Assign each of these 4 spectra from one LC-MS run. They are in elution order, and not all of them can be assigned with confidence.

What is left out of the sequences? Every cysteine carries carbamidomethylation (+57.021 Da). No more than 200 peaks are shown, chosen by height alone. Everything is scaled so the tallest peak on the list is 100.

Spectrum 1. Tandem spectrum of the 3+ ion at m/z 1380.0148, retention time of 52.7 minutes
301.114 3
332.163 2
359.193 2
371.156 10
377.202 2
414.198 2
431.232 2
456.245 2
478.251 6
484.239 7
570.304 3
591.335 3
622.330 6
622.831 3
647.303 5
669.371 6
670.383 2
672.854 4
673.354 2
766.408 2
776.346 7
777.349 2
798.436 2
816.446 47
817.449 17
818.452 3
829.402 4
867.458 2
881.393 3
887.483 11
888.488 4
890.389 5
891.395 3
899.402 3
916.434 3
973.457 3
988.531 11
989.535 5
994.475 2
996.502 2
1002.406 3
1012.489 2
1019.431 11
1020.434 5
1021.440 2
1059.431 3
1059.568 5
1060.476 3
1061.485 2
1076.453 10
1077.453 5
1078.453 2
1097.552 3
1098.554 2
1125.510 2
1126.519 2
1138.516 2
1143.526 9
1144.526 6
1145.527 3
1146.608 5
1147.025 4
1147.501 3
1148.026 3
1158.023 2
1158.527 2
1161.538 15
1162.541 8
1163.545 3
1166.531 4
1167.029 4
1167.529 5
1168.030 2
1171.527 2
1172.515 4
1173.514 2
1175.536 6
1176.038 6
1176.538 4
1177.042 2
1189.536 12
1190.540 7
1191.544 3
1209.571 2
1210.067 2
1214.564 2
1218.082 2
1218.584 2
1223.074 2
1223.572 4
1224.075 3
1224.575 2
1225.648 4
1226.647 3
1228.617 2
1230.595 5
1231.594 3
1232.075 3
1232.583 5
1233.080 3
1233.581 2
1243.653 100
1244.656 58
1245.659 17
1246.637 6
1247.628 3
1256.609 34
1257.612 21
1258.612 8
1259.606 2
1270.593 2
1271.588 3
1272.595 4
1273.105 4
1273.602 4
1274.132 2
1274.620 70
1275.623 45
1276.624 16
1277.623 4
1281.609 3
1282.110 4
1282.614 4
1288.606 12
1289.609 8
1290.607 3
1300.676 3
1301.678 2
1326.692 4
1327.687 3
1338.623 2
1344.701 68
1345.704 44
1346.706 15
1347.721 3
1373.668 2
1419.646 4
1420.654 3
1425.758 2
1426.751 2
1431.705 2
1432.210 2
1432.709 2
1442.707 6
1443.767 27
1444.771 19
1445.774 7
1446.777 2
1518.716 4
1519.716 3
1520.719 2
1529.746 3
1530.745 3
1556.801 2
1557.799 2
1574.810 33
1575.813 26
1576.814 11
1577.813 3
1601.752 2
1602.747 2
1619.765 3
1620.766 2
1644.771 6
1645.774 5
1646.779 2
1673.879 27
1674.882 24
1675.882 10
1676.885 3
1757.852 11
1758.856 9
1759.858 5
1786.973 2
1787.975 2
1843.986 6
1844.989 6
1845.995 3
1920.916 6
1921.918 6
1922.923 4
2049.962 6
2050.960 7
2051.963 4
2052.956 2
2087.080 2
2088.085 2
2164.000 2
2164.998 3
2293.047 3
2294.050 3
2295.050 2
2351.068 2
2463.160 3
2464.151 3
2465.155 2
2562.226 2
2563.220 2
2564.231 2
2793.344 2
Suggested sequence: YVIGHVCSGSTIPASDIYENEGIVMVTPSATAPQLTETK picked at isotope +2 (confidence 50%); YVIGHVCSGSTLPASDIYENEGIVMVTPSATAPQLTETK picked at isotope +2 (confidence 50%)
I/L variants: identical fragment masses.
Measured neutral mass: 4137.023 Da (M+2 peak)
Assignments (first sequence): 1243.65 y12; 1274.62 b12; 1344.70 y13; 1244.66 y12 M+1; 816.45 y7; 1275.62 b12 M+1; 1345.70 y13 M+1; 1256.61 b12-H2O; 1574.81 y15; 1443.77 y14; 1673.88 y16; 1575.81 y15 M+1; 1674.88 y16 M+1; 1257.61 b12-H2O M+1; 1444.77 y14 M+1; 1245.66 y12 M+2; 817.45 y7 M+1; 1276.62 b12 M+2; 1161.54 b11; 1346.71 y13 M+2; 887.48 y8; 1757.85 b17; 1576.81 y15 M+2; 988.53 y9; 371.16 int(PASD); 1675.88 y16 M+2; 1143.53 b11-H2O; 1758.86 b17 M+1; 1258.61 b12-H2O M+2; 1162.54 b11 M+1; 1445.77 y14 M+2; 484.24 int(PASDI); 2050.96 b19 M+1; 1246.64 y23²⁺; 669.37 b6; 1176.04 b22²⁺ M+1; 2049.96 b19; 1920.92 b18; 622.33 y12²⁺; 1844.99 y18 M+1; 1843.99 y18; 1175.54 b22²⁺; 1144.53 b11-H2O M+1; 1921.92 b18 M+1; 1442.71 b14; 478.25 y4; 1644.77 b16; 1232.58 b23²⁺ M+1; 1059.57 y10; 1759.86 b17 M+2; 1146.61 y11; 1645.77 b16 M+1; 989.54 y9 M+1; 647.30 int(PASDIY); 1167.53 b22-H2O²⁺ M+2; 1225.65 y12-H2O; 1167.03 b22-H2O²⁺ M+1; 888.49 y8 M+1; 1223.57 b23-NH3²⁺; 1326.69 y13-H2O; 1922.92 b18 M+2; 2051.96 b19 M+2; 1282.61 b24²⁺ M+2; 1277.62 b12 M+3; 1147.03 b21²⁺; 1282.11 b24²⁺ M+1; 672.85 y13²⁺; 1166.53 b22-H2O²⁺; 829.40 b7; 1176.54 b22²⁺ M+2; 818.45 y7 M+2; 2464.15 b23 M+1; 1232.08 b23²⁺; 591.34 y5; 1676.89 y16 M+3; 1224.08 b23-NH3²⁺ M+1; 1577.81 y15 M+3; 1327.69 y13-H2O M+1; 1347.72 y13 M+3; 1281.61 b24²⁺; 2463.16 b23; 1226.65 y12-H2O M+1; 1233.08 b23²⁺ M+2; 570.30 b5; 2294.05 b21 M+1; 973.46 b9; 1163.55 b11 M+2; 916.43 b8; 1846.00 y18 M+2; 622.83 y12²⁺ M+1; 1145.53 b11-H2O M+2; 301.11 int(NEG); 1530.75 b15 M+1; 2293.05 b21; 1529.75 b15; 2165.00 b20 M+1; 2563.22 b24 M+1; 1259.61 b12-H2O M+3; 1233.58 b23²⁺ M+3; 1646.78 b16 M+2; 673.35 y13²⁺ M+1; 1432.71 y27²⁺ M+2; 1224.58 b23-NH3²⁺ M+2; 2465.16 b23 M+2; 377.20 y3; 1432.21 y27²⁺ M+1; 1223.07 b23-H2O²⁺; 1168.03 b22-H2O²⁺ M+3; 1556.80 y15-H2O; 798.44 y7-H2O; 2562.23 b24; 2087.08 y20; 414.20 int(NEGI); 2295.05 b21 M+2; 2088.09 y20 M+1; 1787.98 y17 M+1; 2564.23 b24 M+2; 359.19 y3-H2O; 2164.00 b20; 431.23 int(VMVT); 1177.04 b22²⁺ M+3; 1557.80 y15-H2O M+1; 332.16 int(MVT); 1425.76 y14-H2O; 1338.62 b25-NH3²⁺; 1786.97 y17; 1138.52 b21-NH3²⁺; 1373.67 precursor-NH3³⁺; 1446.78 y14 M+3; 2052.96 b19 M+3; 1431.71 y27²⁺; 1426.75 y14-H2O M+1

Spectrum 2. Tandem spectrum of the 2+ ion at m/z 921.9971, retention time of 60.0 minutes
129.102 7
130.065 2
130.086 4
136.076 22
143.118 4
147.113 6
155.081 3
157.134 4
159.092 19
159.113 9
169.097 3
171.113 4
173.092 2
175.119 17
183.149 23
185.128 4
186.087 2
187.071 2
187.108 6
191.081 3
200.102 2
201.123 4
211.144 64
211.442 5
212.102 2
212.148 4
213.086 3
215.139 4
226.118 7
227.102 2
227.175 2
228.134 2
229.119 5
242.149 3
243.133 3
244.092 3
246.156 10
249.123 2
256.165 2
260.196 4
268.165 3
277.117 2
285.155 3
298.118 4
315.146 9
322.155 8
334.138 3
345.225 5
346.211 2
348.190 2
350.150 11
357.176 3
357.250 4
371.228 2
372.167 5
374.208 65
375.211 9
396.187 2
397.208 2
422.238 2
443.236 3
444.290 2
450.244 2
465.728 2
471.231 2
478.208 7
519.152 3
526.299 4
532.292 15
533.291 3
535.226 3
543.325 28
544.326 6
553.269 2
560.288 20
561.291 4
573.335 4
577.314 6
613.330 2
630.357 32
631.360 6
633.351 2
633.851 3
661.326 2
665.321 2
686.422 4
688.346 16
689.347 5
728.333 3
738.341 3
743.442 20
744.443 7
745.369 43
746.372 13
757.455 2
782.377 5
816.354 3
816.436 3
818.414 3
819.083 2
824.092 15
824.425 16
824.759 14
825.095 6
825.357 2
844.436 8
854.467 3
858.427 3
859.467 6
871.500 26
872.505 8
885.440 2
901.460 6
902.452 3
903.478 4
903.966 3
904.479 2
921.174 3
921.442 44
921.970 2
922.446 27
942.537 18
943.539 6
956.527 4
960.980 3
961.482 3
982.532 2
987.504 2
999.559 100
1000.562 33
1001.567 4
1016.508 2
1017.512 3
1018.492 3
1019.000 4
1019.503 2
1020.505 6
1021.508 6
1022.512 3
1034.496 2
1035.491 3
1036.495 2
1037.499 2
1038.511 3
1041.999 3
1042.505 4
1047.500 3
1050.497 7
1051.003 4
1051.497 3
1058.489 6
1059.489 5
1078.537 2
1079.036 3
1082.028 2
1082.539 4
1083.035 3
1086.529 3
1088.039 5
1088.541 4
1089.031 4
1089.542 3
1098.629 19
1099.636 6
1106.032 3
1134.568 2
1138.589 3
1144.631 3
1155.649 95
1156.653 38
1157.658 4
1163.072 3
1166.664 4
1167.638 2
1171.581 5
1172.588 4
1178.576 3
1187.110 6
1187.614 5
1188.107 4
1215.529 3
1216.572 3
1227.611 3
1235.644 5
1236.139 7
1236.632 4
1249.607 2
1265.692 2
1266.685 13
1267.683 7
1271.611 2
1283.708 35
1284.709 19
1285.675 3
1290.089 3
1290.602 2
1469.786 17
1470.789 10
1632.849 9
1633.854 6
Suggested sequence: [Delta:H(2)C(2)]-LAYWQGVGAQLSPTVAR (confidence 90%)
Calculated monoisotopic mass: 1841.9788 Da; Protein match: Small ribosomal subunit protein bS16 (rpsP, Q0KD81); Protein's organism: Cupriavidus necator; Measured neutral mass: 1841.980 Da; Order not shown by the fragments: L1-A2, P13-T14
Assignments: 999.56 y10; 1155.65 y12; 374.21 b3; 211.14 b2; 745.37 b6; 1156.65 y12 M+1; 1283.71 y13; 1000.56 y10 M+1; 630.36 y6; 543.33 y5; 871.50 y8; 183.15 a2; 136.08 imm. Y; 743.44 y7; 560.29 b4; 1098.63 y11; 159.09 imm. W; 1284.71 y13 M+1; 942.54 y9; 1469.79 y14; 175.12 y1; 688.35 b5; 532.29 a4; 746.37 b6 M+1; 1266.69 y13-NH3; 350.15 int(YW); 246.16 y2; 1470.79 y14 M+1; 1632.85 y15; 315.15 int(WQ); 375.21 b3 M+1; 872.51 y8 M+1; 322.16 int(YW-CO); 844.44 b7; 478.21 int(YWQ); 744.44 y7 M+1; 1267.68 y13-NH3 M+1; 1633.85 y15 M+1; 631.36 y6 M+1; 901.46 b8; 943.54 y9 M+1; 1099.64 y11 M+1; 544.33 y5 M+1; 345.23 y3; 372.17 int(WQG); 689.35 b5 M+1; 1082.54 b10-H2O; 1157.66 y12 M+2; 171.11 int(VA); 212.15 b2 M+1; 143.12 int(VA-CO); 561.29 b4 M+1; 1001.57 y10 M+2; 526.30 y5-NH3; 201.12 int(LS); 535.23 int(YWQG); 533.29 a4 M+1; 816.44 a7; 633.85 y13-NH3²⁺; 285.16 int(QGV); 242.15 int(QL); 854.47 y8-NH3; 613.33 y6-NH3; 228.13 int(VGA); 982.53 y10-NH3; 346.21 a3; 633.35 y13-H2O²⁺; 1265.69 y13-H2O; 186.09 int(QG); 200.10 int(AQ)

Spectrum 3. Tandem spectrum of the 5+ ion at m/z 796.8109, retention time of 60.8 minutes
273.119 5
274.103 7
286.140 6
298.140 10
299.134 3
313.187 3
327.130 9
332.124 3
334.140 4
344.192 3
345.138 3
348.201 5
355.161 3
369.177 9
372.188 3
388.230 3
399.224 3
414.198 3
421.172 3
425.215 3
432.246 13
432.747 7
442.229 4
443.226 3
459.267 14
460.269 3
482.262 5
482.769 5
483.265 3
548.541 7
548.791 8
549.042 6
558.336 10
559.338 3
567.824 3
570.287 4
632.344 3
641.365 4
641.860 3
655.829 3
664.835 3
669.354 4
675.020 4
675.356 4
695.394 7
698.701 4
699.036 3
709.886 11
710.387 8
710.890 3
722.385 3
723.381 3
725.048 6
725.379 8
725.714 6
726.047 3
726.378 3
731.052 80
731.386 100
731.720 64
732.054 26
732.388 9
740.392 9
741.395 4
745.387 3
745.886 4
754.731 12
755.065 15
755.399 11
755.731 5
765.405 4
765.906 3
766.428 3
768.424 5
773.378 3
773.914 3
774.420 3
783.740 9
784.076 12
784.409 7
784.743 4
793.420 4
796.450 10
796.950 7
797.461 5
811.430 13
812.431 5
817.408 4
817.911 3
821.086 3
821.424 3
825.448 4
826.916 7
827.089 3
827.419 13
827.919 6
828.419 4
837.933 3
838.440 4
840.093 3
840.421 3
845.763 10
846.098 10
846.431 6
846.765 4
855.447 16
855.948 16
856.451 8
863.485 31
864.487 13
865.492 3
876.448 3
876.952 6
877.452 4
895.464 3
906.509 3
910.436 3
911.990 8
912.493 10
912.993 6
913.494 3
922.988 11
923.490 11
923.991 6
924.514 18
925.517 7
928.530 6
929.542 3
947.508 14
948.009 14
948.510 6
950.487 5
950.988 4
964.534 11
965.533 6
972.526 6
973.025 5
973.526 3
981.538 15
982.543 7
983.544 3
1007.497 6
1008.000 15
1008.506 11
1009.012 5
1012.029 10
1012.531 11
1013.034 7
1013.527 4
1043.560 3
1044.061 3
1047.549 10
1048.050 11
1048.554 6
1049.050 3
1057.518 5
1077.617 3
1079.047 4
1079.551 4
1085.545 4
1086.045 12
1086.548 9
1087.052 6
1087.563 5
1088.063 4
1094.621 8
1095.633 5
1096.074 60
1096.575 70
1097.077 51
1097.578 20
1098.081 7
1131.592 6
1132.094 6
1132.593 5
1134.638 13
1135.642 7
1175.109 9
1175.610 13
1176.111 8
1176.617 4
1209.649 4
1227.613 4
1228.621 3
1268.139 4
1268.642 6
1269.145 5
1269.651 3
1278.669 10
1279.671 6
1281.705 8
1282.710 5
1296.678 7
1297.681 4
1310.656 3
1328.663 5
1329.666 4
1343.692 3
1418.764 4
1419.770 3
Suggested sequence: GVVGEQGLALGIDSFGESAPAEALYQHFGLTPAHVAAAAR picked at isotope +2 (confidence 99%)
Calculated monoisotopic mass: 3977.0072 Da; Protein match: Transketolase, plasmid (cbbTP, P21726); Protein's organism: Cupriavidus necator; Measured neutral mass: 3979.018 Da (M+2 peak); Order not shown by the fragments: G1-G4, G7-L8, G16-E17, A37-R40
Assignments: 731.39 y21³⁺ M+1; 731.05 y21³⁺; 1096.58 y21²⁺ M+1; 731.72 y21³⁺ M+2; 1096.07 y21²⁺; 1097.08 y21²⁺ M+2; 863.49 y9; 732.05 y21³⁺ M+3; 1097.58 y21²⁺ M+3; 924.51 b10; 855.95 y16²⁺ M+1; 855.45 y16²⁺; 755.07 y22³⁺ M+1; 981.54 b11; 459.27 y5; 947.51 y18²⁺; 948.01 y18²⁺ M+1; 1134.64 y12; 864.49 y9 M+1; 432.25 y9²⁺; 1175.61 y23²⁺ M+1; 811.43 b9; 784.08 y23³⁺ M+1; 754.73 y22³⁺; 1048.05 y20²⁺ M+1; 1012.53 y19²⁺ M+1; 709.89 y14²⁺; 755.40 y22³⁺ M+2; 964.53 y10; 845.76 y25³⁺; 1012.03 y19²⁺; 1047.55 y20²⁺; 558.34 y6; 912.49 y17²⁺ M+1; 846.10 y25³⁺ M+1; 1278.67 b14-H2O; 298.14 int(PAE); 740.39 b8; 783.74 y23³⁺; 1175.11 y23²⁺; 369.18 int(APAE); 911.99 y17²⁺; 1176.11 y23²⁺ M+2; 1281.71 y13; 856.45 y16²⁺ M+2; 710.39 y14²⁺ M+1; 1094.62 b12; 274.10 int(GES); 1013.03 y19²⁺ M+2; 1135.64 y12 M+1; 784.41 y23³⁺ M+2; 1296.68 b14; 982.54 b11 M+1; 432.75 y9²⁺ M+1; 925.52 b10 M+1; 695.39 y7; 948.51 y18²⁺ M+2; 846.43 y25³⁺ M+2; 1048.55 y20²⁺ M+2; 1268.64 y25²⁺ M+1; 286.14 int(VGE); 1131.59 y22²⁺; 1132.09 y22²⁺ M+1; 1279.67 b14-H2O M+1; 912.99 y17²⁺ M+2; 965.53 y10 M+1; 348.20 y7²⁺; 812.43 b9 M+1; 1132.59 y22²⁺ M+2; 1282.71 y13 M+1; 482.77 y10²⁺; 755.73 y22³⁺ M+3; 482.26 int(PAEAL); 1269.15 y25²⁺ M+2; 1095.63 b12 M+1; 1418.76 y14; 1013.53 y19²⁺ M+3; 1209.65 b13; 442.23 b5; 334.14 int(FGE); 675.36 y19³⁺ M+1; 570.29 b6; 675.02 y19³⁺; 1176.62 y23²⁺ M+3; 765.41 y15-NH3²⁺; 1297.68 b14 M+1; 698.70 y20³⁺; 846.77 y25³⁺ M+3; 1268.14 y25²⁺; 793.42 b9-H2O; 741.40 b8 M+1; 784.74 y23³⁺ M+3; 699.04 y20³⁺ M+1; 722.39 b8-H2O; 774.42 y15²⁺ M+1; 773.91 y15²⁺; 483.27 int(PAEAL) M+1; 766.43 y8; 388.23 y4; 414.20 int(VGEQ); 710.89 y14²⁺ M+2; 567.82 y12²⁺; 913.49 y17²⁺ M+3; 1419.77 y14 M+1; 865.49 y9 M+2; 421.17 int(SFGE); 1077.62 y11; 460.27 y5 M+1; 1269.65 y25²⁺ M+3; 1049.05 y20²⁺ M+3; 559.34 y6 M+1; 313.19 b4; 765.91 y15-NH3²⁺ M+1; 906.51 b10-H2O; 345.14 int(GESA); 983.54 b11 M+2; 399.22 int(LGID)

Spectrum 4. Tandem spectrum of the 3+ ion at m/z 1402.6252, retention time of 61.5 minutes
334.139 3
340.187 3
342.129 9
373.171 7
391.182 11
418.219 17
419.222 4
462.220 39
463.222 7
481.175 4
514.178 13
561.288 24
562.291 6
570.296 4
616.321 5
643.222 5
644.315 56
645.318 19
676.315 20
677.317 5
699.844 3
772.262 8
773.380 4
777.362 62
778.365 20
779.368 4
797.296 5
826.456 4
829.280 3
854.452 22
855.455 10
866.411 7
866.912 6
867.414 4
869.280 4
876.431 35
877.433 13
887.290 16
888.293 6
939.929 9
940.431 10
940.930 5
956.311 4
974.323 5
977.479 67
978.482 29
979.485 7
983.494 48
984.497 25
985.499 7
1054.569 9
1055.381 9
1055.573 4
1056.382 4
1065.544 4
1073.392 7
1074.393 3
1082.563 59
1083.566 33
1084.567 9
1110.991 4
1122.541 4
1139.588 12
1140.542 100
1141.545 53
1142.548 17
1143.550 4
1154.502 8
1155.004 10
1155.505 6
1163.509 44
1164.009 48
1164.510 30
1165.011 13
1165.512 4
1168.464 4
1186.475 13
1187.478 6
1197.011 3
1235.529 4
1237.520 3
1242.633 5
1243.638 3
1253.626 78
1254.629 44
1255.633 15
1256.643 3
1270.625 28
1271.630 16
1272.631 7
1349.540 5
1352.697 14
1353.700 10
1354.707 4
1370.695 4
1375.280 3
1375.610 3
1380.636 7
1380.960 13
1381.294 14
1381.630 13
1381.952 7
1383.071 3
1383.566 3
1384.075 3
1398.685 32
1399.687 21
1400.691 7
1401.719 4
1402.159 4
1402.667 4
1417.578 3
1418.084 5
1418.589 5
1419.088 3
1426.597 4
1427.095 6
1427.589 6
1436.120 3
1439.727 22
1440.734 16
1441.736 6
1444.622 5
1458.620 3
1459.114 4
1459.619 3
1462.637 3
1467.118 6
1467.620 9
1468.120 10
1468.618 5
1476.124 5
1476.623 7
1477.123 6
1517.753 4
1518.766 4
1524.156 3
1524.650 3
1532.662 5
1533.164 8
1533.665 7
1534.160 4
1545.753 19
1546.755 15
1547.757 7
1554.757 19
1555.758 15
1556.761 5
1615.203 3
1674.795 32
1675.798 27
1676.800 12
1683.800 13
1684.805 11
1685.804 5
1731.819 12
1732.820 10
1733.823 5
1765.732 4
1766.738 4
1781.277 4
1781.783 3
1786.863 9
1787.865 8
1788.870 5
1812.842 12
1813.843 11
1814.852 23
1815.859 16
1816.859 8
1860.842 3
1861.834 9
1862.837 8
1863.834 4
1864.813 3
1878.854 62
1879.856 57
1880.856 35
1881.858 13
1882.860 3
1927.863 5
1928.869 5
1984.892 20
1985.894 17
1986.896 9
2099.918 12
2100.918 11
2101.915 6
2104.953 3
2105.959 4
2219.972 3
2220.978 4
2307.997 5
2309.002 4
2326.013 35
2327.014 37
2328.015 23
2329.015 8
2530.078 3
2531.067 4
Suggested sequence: NRFPEPLEVGMQFEGM[Oxidation]PEDGDEEDSVIYTVTDVAEDK picked at isotope +2 (confidence 99%)
Calculated monoisotopic mass: 4202.8460 Da; Measured neutral mass: 4204.854 Da (M+2 peak); Order not shown by the fragments: N1-F3, P4-E5, P6-L7, P17-E18, E35-K37
Assignments: 1140.54 y10; 1253.63 y11; 977.48 y9; 1878.85 b16; 777.36 y7; 1082.56 b9; 1879.86 b16 M+1; 644.32 b5; 1141.55 y10 M+1; 983.49 b8; 1164.01 y21²⁺ M+1; 1254.63 y11 M+1; 1163.51 y21²⁺; 462.22 y4; 2327.01 y21 M+1; 1880.86 b16 M+2; 2326.01 y21; 876.43 y8; 1083.57 b9 M+1; 1398.69 b12; 1674.80 b14; 1164.51 y21²⁺ M+2; 978.48 y9 M+1; 1270.63 b11; 1675.80 b14 M+1; 984.50 b8 M+1; 561.29 y5; 2328.02 b21-CH4SO; 1814.85 b16-CH4SO; 854.45 b7; 1439.73 y13; 1399.69 b12 M+1; 676.32 y6; 1984.89 y18; 778.37 y7 M+1; 1554.76 y14; 645.32 b5 M+1; 1545.75 b13; 1985.89 y18 M+1; 418.22 b3; 1142.55 y10 M+2; 1271.63 b11 M+1; 1815.86 b16-CH4SO M+1; 1440.73 y13 M+1; 1255.63 y11 M+2; 1555.76 y14 M+1; 1546.76 b13 M+1; 1352.70 y12; 1683.80 y15; 1165.01 y21²⁺ M+3; 877.43 y8 M+1; 514.18 int(PEDGD); 1881.86 b16 M+3; 1676.80 b14 M+2; 1731.82 b15; 1812.84 y16; 1139.59 b10; 2099.92 y19; 2100.92 y19 M+1; 391.18 y3; 1684.81 y15 M+1; 1813.84 y16 M+1; 855.46 b7 M+1; 1468.12 b26-H2O²⁺ M+2; 1353.70 y12 M+1; 1155.00 y21-H2O²⁺ M+1; 1732.82 b15 M+1; 940.43 b16²⁺ M+1; 342.13 int(PED); 939.93 b16²⁺; 1986.90 y18 M+2; 1467.62 b26-H2O²⁺ M+1; 1861.83 b16-NH3; 1084.57 b9 M+2; 1054.57 a9; 1533.16 b27²⁺ M+1; 1816.86 b16-CH4SO M+2; 1154.50 y21-H2O²⁺; 2329.02 b21-CH4SO M+1; 1862.84 b16-NH3 M+1; 373.17 y3-H2O; 1400.69 b12 M+2; 866.41 b15²⁺; 1476.62 b26²⁺ M+1; 979.49 y9 M+2; 1547.76 b13 M+2; 1533.67 b27²⁺ M+2; 463.22 y4 M+1; 985.50 b8 M+2; 1272.63 b11 M+2; 866.91 b15²⁺ M+1; 1427.10 b25²⁺ M+1; 562.29 y5 M+1; 1427.59 b25²⁺ M+2; 1441.74 y13 M+2; 2101.92 y19 M+2; 1477.12 b26²⁺ M+2; 1155.51 y21-H2O²⁺ M+2; 1467.12 b26-H2O²⁺; 1418.08 b25-H2O²⁺ M+1; 677.32 y6 M+1; 1242.63 a11; 1532.66 b27²⁺; 1418.59 b25-H2O²⁺ M+2; 1927.86 y17; 1928.87 y17 M+1; 643.22 int(PEDGDE); 1468.62 b26-H2O²⁺ M+3; 1556.76 y14 M+2; 616.32 a5; 1733.82 b15 M+2; 1685.80 y15 M+2; 2308.00 y21-H2O; 1476.12 b26²⁺; 940.93 b16²⁺ M+2; 2309.00 y21-H2O M+1; 1517.75 a13; 1055.57 a9 M+1; 1863.83 b16-NH3 M+2; 1370.70 a12; 2105.96 b18 M+1; 1426.60 b25²⁺; 779.37 y7 M+2; 570.30 b10²⁺; 2220.98 b19 M+1; 773.38 b13²⁺; 1534.16 b27²⁺ M+3; 419.22 b3 M+1; 2531.07 y23 M+1; 1459.11 y26-H2O²⁺ M+1; 481.18 int(FEGM[Oxidation]); 867.41 b15²⁺ M+2; 1143.55 y10 M+3; 826.46 a7; 1354.71 y12 M+2; 1518.77 a13 M+1; 1065.54 b9-NH3; 340.19 int(EPL); 1383.57 b24²⁺ M+1; 1860.84 b16-H2O; 1256.64 y11 M+3; 1243.64 a11 M+1; 1384.08 b24²⁺ M+2; 1459.62 y26-H2O²⁺ M+2; 1524.16 b27-NH3²⁺; 1458.62 y26-H2O²⁺; 334.14 int(FEG); 1383.07 b24²⁺; 2219.97 b19; 1417.58 b25-H2O²⁺; 2530.08 y23; 699.84 b12²⁺; 2104.95 b18; 1524.65 b27-NH3²⁺ M+1; 1419.09 b25-H2O²⁺ M+3

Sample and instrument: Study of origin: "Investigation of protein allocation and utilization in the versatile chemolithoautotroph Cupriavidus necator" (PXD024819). This one is from Cupriavidus necator H16. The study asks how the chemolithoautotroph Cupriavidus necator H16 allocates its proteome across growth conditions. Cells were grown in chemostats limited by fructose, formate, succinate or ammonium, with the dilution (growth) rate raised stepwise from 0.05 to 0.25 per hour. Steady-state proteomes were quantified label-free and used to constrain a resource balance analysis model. Conditions of this sample: strain: H16 (DSM 428); genome: GCA_000009285.2; material: whole cells; setting: chemostat steady state; medium: minimal medium, ammonium limitation (fructose carbon source); dilution rate: 0.25 per hour. Enzymatic digestion was performed using trypsin. Instrument and fragmentation method: Q Exactive HF, HCD.